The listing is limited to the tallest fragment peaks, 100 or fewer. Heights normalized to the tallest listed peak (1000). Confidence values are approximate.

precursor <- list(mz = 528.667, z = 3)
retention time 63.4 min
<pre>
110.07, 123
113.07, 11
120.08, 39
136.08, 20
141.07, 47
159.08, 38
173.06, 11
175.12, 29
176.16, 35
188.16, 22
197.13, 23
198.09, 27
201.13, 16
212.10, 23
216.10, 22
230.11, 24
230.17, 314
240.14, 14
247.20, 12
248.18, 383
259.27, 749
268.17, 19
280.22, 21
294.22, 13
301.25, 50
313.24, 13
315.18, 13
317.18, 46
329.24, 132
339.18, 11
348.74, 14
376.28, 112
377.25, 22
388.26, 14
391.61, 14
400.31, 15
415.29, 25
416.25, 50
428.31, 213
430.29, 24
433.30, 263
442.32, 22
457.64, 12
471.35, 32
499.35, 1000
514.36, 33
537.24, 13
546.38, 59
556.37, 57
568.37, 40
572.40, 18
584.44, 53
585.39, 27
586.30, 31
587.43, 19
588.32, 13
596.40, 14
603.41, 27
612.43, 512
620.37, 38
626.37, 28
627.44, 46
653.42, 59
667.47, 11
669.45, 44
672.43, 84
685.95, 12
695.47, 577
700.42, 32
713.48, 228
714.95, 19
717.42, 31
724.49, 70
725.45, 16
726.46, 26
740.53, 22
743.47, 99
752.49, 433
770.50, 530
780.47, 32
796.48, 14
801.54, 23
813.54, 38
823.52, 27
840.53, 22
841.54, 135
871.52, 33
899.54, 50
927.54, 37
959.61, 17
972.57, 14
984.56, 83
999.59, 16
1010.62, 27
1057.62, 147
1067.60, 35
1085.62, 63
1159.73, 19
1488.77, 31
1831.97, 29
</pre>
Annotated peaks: b3 499.35, b5-H2O 695.47, b6 770.50, b4 612.43, b6-H2O 752.49, tag ion 230.17, y2 433.30, b5 713.48, b2 428.31, b7 841.54, b1 329.24, y1 376.28, y6 743.47, y5 672.43, y3 546.38, a4 584.44, a1 301.25, internal AS(-18.01) 141.07, internal TG 159.08, a7 813.54, y8 871.52, a3 471.35, b7-H2O 823.52, internal AS(-18.01)G 198.09, y4 603.41, y4-H2O 585.39, y2-H2O 415.29, internal TGA 230.11, internal AAS(-18.01) 212.10, y6-H2O 725.45, a2 400.31, y9 972.57, internal S(-18.01)GL 240.14, internal AS(-18.01)-CO 113.07
Proposed sequence: (+229.16)-VVAITGAAS(-18.01)GLGK(+229.16)
Estimated probability: 0.90
Elemental formula: C66[13C]8H128N16[15N]2O19
Calculated monoisotopic mass: 1582.9812 Da
Backbone bonds with an ion: 12 of 12
Protein match: Glucose 1-dehydrogenase (gdh, P12310)
Protein positions: 9-21
Taxon: Bacillus subtilis
Precursor neutral mass: 1582.979 Da
Stretches of unproven order: none

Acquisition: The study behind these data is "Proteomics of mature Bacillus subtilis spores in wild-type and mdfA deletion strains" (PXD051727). In terms of species, the sample is from Bacillus subtilis PY79. Sample details: strain: PY79; material: mature spores; extract: high pH reversed-phase peptide fraction; fraction: 8. The peptides result from digestion with trypsin. The mass spectrometer used for acquisition was Orbitrap Fusion.